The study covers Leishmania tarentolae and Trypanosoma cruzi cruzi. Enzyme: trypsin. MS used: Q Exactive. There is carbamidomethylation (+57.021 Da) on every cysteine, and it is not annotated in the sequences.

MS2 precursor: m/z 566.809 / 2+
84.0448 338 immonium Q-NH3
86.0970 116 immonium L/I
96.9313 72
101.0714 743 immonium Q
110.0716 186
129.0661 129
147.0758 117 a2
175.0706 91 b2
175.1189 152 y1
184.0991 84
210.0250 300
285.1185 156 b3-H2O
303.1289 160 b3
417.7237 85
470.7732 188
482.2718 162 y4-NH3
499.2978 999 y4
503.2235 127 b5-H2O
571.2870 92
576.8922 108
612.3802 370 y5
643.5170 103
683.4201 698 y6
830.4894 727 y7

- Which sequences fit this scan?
  SSQFALPLNR
Assignment confidence: 0.99
Runners-up: none

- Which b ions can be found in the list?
  b2 and b3.